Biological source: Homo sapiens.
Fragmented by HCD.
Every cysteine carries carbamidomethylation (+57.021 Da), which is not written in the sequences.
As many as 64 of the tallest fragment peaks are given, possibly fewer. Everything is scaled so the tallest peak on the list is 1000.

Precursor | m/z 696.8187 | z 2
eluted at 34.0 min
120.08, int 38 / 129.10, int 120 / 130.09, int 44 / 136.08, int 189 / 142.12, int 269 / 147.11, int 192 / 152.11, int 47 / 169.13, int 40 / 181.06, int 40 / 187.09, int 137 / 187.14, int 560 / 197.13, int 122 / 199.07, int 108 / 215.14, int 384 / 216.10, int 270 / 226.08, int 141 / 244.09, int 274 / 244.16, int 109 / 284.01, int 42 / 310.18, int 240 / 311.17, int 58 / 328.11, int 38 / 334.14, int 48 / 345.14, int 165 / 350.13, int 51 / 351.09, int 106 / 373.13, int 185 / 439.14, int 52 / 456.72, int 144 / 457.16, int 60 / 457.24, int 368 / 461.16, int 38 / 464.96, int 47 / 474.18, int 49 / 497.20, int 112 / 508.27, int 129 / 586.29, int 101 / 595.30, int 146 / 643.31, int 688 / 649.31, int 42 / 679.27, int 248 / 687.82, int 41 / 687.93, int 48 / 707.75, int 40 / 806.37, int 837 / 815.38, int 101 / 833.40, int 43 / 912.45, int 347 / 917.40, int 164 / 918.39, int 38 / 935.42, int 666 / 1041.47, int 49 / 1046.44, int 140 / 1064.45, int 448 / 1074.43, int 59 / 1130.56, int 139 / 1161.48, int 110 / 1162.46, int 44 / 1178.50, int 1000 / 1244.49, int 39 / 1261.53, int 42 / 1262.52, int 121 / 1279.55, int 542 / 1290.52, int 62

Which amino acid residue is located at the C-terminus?
Lysine, symbol K.

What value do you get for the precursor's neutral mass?
Taking the proton mass 1.00728 off the m/z and then multiplying by 2 gives 1391.623 Da.

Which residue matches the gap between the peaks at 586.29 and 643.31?
The spacing comes out at 57.02. That corresponds to glycine (G), residue mass 57.02.

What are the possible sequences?
ITNEEYGEFYK [99%]

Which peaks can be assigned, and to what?
147.11: y1+
310.18: y2+
457.24: y3+
586.29: y4+
643.31: y5+
806.37: y6+
935.42: y7+
1064.45: y8+
1178.50: y9+
1279.55: y10+
215.14: b2+
129.10: y1-H2O+
130.09: y1-NH3+
917.40: y7-H2O+
1046.44: y8-H2O+
1161.48: y9-NH3+
1261.53: y10-H2O+
1262.52: y10-NH3+
197.13: b2-H2O+
311.17: b3-H2O+
918.39: b8-H2O+
187.14: a2+
216.10: int(TN)
226.08: int(NE-H2O)
244.09: int(NE)
334.14: int(GEF)
345.14: int(TNE)
350.13: int(EYG)
373.13: int(NEE)
474.18: int(TNEE)
497.20: int(YGEF)
120.08: immonium F
136.08: immonium Y